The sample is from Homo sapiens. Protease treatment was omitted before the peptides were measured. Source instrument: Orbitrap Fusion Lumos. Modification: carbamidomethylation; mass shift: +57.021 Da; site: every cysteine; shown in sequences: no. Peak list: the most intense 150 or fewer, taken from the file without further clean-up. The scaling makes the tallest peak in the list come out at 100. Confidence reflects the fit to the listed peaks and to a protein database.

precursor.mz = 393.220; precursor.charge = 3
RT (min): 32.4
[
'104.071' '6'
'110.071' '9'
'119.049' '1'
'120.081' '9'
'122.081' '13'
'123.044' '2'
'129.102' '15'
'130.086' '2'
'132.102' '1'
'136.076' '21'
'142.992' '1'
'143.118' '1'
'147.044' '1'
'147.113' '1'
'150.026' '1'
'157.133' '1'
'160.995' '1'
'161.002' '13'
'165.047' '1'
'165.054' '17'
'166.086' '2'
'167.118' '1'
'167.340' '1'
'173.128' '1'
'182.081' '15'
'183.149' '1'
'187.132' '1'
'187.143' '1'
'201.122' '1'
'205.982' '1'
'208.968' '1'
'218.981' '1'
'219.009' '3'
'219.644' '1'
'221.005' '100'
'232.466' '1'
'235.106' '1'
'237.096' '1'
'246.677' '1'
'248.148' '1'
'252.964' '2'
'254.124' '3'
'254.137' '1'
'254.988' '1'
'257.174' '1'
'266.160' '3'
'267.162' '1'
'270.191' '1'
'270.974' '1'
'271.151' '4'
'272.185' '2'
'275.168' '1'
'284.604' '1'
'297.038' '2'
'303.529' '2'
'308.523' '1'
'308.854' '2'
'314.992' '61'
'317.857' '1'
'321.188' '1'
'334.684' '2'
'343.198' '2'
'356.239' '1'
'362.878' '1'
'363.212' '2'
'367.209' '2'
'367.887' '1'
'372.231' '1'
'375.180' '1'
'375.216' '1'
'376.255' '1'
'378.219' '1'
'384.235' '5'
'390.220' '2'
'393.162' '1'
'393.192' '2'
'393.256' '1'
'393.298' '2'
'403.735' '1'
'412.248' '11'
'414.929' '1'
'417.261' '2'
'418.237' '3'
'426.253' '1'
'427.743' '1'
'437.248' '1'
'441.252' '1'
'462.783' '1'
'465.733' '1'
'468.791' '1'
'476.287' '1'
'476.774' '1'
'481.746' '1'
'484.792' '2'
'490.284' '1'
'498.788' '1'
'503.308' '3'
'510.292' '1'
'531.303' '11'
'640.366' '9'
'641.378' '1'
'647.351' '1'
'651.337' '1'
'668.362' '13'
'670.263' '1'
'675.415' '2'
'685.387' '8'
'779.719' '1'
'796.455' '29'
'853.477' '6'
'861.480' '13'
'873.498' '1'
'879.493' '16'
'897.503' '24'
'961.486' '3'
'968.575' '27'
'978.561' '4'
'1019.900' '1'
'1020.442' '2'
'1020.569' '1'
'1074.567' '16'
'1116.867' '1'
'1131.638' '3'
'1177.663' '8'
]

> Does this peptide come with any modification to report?
No, there is none to report.

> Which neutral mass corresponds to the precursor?
1176.638 Da, the result of (m/z minus 1.00728) times 3.

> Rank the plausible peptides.
NRLFHKTVY, secure

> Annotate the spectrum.
182.081 [y1]; 510.292 [y4]; 647.351 [y5]; 271.151 [b2]; 384.235 [b3]; 531.303 [b4]; 668.362 [b5]; 334.684 [b5²⁺]; 796.455 [b6]; 897.503 [b7]; 498.788 [b8²⁺]; 254.124 [b2-NH3]; 367.209 [b3-NH3]; 651.337 [b5-NH3]; 390.220 [b6-NH3²⁺]; 879.493 [b7-H2O]; 978.561 [b8-H2O]; 356.239 [a3]; 503.308 [a4]; 640.366 [a5]; 417.261 [internal-RLF]; 110.071 [imm. H]; 120.081 [imm. F]; 136.076 [imm. Y]

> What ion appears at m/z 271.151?
m/z 271.151 corresponds to b2, i.e. the first 2 residues (NR), charge 1+.

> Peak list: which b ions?
b2, b3, b4, b5, b6, b7 and b8.